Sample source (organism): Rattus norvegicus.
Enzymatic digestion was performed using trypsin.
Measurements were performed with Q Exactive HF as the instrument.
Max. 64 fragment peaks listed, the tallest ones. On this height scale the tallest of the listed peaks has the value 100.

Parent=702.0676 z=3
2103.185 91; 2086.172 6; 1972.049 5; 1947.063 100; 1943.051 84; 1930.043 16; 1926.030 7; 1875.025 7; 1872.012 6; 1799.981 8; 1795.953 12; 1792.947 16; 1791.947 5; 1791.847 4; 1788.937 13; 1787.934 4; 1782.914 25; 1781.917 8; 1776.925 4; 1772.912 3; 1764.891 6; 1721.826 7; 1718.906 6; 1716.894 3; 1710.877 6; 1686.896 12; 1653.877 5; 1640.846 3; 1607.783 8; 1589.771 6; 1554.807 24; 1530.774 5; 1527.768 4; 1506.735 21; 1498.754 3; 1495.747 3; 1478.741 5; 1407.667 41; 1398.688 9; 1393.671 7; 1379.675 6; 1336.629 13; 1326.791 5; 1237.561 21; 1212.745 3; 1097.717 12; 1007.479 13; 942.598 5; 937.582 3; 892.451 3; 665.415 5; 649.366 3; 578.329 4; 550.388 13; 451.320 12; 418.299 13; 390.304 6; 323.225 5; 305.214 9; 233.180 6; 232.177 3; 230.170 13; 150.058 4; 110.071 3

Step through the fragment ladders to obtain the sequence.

The precursor m/z of 702.0676 at charge 3+ translates to a neutral mass of 2103.181 Da.

Series: y; read from: C-terminus; start: water plus a proton (19.018):
y1 451.320: +432.302 = K(+304.21)
y2 550.388: +99.068 = V
y3 665.415: +115.027 = D
y4 1097.717: +432.302 = K(+304.21)
y5 1212.745: +115.028 = D
y6 1326.791: +114.046 = N
y? 1686.896: +360.105 = unidentified residues
The last y ion falls 417.29 short of MH+, which corresponds to L/I with the terminal +304.21

b ladder as read from the N-terminus, with a proton (1.007) as the base:
b1 418.299: +417.292 = L/I with the terminal +304.21
b2 578.329: +160.030 = C(+57.02)
b3 649.366: +71.037 = A
b5 892.451: +243.085 = perhaps D + Q, or E + N, or G + W (order unknown)
b6 1007.479: +115.028 = D
b8 1554.807: +547.328 = perhaps D + K(+304.21) (order unknown)
b9 1653.877: +99.070 = V
Going from the last b ion to the whole peptide (MH+ minus water): 432.30 = K(+304.21)

Across the two ladders, b 649.366 to the complement of y 1326.791: 129.04 = E

The peptide comes out as [+304.2071]-IC[+57.0215]AENDK[+304.2071]DVK[+304.2071], calculated mass 2103.182 Da. Note that the steps do not separate L from I.

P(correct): 0.99
Assigned peaks:
cleaved tag 305.214
a1 390.304
b1 418.299
y1 451.320
y2 550.388
b2 578.329
b3 649.366
y3 665.415
b5 892.451
b6 1007.479
y4 1097.717
y5 1212.745
y6 1326.791
b8 1554.807
b9 1653.877
y9 1686.896